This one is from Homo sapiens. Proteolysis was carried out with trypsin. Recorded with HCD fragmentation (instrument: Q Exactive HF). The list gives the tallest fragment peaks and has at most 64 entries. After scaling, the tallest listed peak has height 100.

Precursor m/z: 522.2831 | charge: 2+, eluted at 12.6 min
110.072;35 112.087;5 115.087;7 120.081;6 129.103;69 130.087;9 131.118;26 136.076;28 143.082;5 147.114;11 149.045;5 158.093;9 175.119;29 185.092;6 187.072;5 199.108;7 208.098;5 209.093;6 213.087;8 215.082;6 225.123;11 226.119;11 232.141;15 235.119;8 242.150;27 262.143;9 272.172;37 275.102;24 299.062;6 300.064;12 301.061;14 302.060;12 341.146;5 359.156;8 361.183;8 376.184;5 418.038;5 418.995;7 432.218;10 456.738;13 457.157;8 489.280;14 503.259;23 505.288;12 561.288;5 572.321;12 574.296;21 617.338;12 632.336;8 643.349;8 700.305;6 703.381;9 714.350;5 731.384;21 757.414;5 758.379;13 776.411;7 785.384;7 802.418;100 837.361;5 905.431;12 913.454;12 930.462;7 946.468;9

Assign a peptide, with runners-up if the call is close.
{"LQANQSLNR": "99%"}

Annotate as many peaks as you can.
imm. R-NH3 at 112.087; y1-NH3+ at 158.093; y1+ at 175.119; b2-NH3+ at 225.123; b2+ at 242.150; y8-H2O++ at 456.738; y4+ at 489.280; y5+ at 617.338; y6-NH3+ at 714.350; y6+ at 731.384; y7-NH3+ at 785.384; y7+ at 802.418; y8-NH3+ at 913.454